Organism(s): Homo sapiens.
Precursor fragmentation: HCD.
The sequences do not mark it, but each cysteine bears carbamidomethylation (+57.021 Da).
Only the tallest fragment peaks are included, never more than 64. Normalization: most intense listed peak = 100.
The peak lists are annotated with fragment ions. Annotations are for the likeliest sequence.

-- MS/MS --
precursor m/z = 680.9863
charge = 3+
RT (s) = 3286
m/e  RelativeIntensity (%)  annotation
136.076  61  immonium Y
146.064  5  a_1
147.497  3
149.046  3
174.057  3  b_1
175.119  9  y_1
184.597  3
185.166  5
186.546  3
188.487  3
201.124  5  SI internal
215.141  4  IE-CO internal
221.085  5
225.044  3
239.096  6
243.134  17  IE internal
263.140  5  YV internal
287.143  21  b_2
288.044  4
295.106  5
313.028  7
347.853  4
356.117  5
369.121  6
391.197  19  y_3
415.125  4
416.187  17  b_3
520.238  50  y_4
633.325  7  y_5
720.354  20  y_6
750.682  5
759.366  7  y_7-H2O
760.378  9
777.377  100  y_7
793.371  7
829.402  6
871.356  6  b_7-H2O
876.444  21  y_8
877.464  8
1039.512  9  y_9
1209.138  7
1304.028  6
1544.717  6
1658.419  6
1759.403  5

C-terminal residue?
R, arginine.

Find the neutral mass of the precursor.
Applying (m/z − 1.00728) × 3 yields 2039.937 Da.

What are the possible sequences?
[+42.0106]-MIETQEDIYVGSIETDR
Assignment confidence: 0.99
Alternative assignments: none in contention

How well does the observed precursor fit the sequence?
Taking 680.9859 as the calculated m/z, the error equals +0.6 ppm.